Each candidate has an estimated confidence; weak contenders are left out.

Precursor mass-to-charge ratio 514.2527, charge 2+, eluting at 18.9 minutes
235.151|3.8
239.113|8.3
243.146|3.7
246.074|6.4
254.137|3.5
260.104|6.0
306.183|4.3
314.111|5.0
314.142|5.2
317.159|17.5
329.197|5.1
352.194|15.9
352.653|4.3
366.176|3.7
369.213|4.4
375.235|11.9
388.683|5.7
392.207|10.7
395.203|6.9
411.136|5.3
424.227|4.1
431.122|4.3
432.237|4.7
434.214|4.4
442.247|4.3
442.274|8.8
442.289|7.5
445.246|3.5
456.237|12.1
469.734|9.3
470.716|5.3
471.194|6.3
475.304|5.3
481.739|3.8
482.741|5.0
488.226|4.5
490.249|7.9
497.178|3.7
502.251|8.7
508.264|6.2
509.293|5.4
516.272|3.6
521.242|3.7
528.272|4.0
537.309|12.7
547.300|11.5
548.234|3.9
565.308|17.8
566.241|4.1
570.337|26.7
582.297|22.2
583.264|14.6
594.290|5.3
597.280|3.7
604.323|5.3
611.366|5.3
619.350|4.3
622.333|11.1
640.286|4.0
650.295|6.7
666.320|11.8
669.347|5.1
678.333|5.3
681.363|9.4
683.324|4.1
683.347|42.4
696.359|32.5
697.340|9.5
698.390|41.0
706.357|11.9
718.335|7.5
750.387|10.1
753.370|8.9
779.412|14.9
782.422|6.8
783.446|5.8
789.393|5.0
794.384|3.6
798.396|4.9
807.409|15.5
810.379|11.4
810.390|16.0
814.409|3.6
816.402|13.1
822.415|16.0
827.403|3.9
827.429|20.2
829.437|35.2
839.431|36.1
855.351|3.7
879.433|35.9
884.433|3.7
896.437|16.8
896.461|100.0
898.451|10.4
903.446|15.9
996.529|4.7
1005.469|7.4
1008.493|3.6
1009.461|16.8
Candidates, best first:
#1 MGGVTHIGGQA (99%)
Modifications: none
Calculated mass: 1026.4917 Da
Precursor mass error: -0.8 ppm
Matched intensity: 35%
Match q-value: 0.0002
Protein match: Serine--tRNA ligase (serS, B8GX53)
Protein positions: 472-482
Protein's organism: Caulobacter vibrioides
Fragment ions: internal-GVTH at 395.203 | y5 at 445.246 | b10++ at 469.734 | y6 at 582.297 | b6 at 583.264 | y7-NH3 at 666.320 | b7-H2O at 678.333 | y7 at 683.347 | b7 at 696.359 | b8 at 753.370 | y8 at 782.422 | b9 at 810.390 | y9-NH3 at 822.415 | y9 at 839.431 | y10-NH3 at 879.433 | y10 at 896.461

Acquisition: Sample from Caulobacter vibrioides NA1000. Experimental condition: strain: NA1000; medium: PYE. The protease used was trypsin. Run on timsTOF Pro.